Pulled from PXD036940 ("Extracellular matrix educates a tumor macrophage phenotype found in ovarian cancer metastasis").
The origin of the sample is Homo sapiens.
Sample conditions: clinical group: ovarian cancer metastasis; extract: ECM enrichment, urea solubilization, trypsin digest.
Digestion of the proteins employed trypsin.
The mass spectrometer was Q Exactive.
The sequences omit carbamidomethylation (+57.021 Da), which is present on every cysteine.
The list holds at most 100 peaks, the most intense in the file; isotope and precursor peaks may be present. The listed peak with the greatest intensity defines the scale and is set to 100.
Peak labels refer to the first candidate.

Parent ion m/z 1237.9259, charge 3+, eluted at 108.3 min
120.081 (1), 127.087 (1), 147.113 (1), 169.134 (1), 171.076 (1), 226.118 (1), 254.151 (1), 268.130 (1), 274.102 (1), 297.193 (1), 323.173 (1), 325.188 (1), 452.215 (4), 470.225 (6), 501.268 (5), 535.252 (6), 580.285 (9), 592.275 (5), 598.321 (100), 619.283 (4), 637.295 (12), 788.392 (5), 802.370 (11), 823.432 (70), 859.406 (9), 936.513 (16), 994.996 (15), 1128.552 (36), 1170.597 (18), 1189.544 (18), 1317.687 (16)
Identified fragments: imm(F) at 120.081 | y1 at 147.113 | internal GP(ox) at 171.076 | internal PQ at 226.118 | internal GPV at 254.151 | internal P(ox)GP at 268.130 | b3 at 274.102 | internal PQP at 323.173 | internal AGPV at 325.188 | internal PPQE at 452.215 | y4 at 501.268 | internal P(ox)P(ox)GPPG at 535.252 | y5 at 598.321 | b8-H2O at 637.295 | y7 at 823.432 | y8 at 936.513 | y18++ at 994.996 | y21++ at 1128.552 | b14 at 1189.544 | y11 at 1317.687
Possible sequences: {"TGDAGPVGP(ox)P(ox)GPPGP(ox)PGP(ox)PGPPSAGFDFSFLPQPPQEK": "unlikely", "TGDAGPVGP(ox)PGPP(ox)GP(ox)PGP(ox)PGPPSAGFDFSFLPQPPQEK": "unlikely"}
Observed mass: 3710.756 Da